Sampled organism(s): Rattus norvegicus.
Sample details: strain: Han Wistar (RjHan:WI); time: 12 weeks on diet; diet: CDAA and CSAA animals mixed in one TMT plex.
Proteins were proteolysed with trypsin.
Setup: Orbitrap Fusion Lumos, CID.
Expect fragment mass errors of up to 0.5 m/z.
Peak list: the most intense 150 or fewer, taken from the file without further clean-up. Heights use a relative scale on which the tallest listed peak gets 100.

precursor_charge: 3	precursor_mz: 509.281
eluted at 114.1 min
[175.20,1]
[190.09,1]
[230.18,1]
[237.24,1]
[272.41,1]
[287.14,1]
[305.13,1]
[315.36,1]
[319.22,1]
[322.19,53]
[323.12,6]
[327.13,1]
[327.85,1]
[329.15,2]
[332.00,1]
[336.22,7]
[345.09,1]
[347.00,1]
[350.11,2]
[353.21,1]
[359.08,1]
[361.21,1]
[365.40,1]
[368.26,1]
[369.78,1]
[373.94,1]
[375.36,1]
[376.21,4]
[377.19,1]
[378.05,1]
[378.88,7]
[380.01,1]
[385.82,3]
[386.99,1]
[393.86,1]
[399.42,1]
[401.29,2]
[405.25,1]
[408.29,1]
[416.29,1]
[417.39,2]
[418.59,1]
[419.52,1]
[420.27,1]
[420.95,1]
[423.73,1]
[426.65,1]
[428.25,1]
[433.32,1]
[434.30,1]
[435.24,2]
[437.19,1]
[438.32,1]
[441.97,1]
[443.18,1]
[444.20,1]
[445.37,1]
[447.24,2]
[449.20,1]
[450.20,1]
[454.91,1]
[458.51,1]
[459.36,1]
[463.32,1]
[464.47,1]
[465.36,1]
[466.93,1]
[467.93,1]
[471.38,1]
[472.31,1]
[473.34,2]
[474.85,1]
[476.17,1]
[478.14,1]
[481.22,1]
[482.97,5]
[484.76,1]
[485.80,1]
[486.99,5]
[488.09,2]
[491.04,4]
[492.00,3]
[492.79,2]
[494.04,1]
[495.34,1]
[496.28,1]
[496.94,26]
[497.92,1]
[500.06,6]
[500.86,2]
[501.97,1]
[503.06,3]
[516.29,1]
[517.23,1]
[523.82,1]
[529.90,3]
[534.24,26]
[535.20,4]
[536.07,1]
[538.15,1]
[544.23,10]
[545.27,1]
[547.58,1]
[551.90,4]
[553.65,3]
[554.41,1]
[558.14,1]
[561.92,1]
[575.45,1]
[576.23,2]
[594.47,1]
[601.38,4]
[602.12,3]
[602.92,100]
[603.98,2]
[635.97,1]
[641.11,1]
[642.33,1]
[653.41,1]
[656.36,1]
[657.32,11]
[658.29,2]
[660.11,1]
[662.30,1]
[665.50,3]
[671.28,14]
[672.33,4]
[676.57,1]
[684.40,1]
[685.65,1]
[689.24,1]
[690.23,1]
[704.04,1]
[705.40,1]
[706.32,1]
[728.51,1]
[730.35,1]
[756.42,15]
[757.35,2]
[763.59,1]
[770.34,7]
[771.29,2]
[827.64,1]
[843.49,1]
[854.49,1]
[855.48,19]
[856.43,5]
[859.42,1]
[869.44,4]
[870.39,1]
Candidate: (tmt)-ENAIVVHPDFR
Estimated confidence: secure, 99%
Formula: C66[13C]4H109N18[15N]O19
Calculated monoisotopic mass: 1524.8252 Da
Matched intensity: 70%
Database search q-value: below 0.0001
Organism: Rattus norvegicus
Neutral mass: 1524.821 Da
Residues whose order the peaks leave open: E1-N2, P8-D9, F10-R11
Peaks accounted for:
602.92,b9++
322.19,y2+
496.94,b7++
534.24,y4+
855.48,b6+
756.42,b5+
671.28,y5+
657.32,b4+
544.23,b3+
378.88,b5++
336.22,y5++
770.34,y6+
856.43,b6+ iso1
672.33,y5+ iso1
535.20,y4+ iso1
869.44,y7+
385.82,y6++
757.35,b5+ iso1
771.29,y6+ iso1
473.34,b2+
435.24,y7++
658.29,b4+ iso1
545.27,b3+ iso1
870.39,y7+ iso1